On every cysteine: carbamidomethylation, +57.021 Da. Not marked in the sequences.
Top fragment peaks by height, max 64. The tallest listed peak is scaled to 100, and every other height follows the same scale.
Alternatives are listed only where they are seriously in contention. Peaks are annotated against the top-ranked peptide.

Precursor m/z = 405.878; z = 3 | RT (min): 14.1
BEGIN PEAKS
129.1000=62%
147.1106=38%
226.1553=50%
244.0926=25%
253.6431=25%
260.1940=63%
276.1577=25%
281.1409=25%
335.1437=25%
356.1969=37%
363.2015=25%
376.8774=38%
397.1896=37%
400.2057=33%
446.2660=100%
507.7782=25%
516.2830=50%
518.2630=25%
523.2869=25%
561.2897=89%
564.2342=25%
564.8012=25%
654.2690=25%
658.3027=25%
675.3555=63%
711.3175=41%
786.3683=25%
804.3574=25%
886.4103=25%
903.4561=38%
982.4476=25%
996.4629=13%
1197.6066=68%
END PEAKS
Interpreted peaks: 147.1106 -> y1 +K, 260.1940 -> y2 +L, 446.2660 -> y4 +GE, 561.2897 -> y5 +D, 281.1409 -> y5(2+), 675.3555 -> y6 +N, 804.3574 -> y7 +E, 903.4561 -> y8 +V, 516.2830 -> y9(2+) +K, 564.8012 -> y10(2+) +P, 129.1000 -> y1-H2O, 658.3027 -> y6-NH3, 786.3683 -> y7-H2O, 886.4103 -> y8-NH3, 507.7782 -> y9-NH3(2+), 523.2869 -> b5-H2O, 400.2057 -> p-NH3(3+), 226.1553 -> internal PK, 244.0926 -> internal EN
Best candidate: SPKVENDGELK [very strong, 99%]
Intensity explained: 65%
Bonds covered: 9 of 10
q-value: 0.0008
Neutral mass: 1214.612 Da

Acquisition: The protease here was trypsin.